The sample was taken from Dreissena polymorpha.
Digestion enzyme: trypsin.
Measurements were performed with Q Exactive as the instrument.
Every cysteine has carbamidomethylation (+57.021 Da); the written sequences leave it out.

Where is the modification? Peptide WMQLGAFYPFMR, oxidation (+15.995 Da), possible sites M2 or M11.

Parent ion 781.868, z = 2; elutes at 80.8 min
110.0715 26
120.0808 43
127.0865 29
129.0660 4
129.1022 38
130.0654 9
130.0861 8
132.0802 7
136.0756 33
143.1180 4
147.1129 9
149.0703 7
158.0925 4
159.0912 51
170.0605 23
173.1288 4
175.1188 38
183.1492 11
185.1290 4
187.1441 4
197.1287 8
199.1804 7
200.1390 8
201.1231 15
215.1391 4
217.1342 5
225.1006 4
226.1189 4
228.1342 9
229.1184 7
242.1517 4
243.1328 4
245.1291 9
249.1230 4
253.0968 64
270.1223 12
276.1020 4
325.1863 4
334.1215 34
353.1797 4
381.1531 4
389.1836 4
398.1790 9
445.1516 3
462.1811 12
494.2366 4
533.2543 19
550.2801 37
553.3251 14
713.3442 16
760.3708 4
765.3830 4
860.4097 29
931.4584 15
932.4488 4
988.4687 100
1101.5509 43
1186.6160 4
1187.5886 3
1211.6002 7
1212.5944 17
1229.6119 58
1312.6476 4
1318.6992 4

The modification must be on M2, not on M11, to fit y8 at 988.4687, y9 at 1101.5509 and y10 at 1229.6119. The modification sits at M2, so the peptide is WM[+15.9949]QLGAFYPFMR.

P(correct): 0.99
Annotated peaks: y8 = 988.4687, y10 = 1229.6119, imm W = 159.0912, imm F = 120.0808, y9 = 1101.5509, y1 = 175.1188, y4 = 550.2801, b2 = 334.1215, imm Y = 136.0756, y6 = 860.4097, y4-17 = 533.2543, y10-17 = 1212.5944, y5 = 713.3442, b3 = 462.1811, b2-64 = 270.1223, b3-64 = 398.1790, internal PF = 245.1291, internal PF-28 = 217.1342, y11-64 = 1312.6476, internal M[+15.9949]QL = 389.1836, y1-17 = 158.0925, internal QL = 242.1517, internal M[+15.9949]Q = 276.1020, internal GA = 129.0660, b3-17 = 445.1516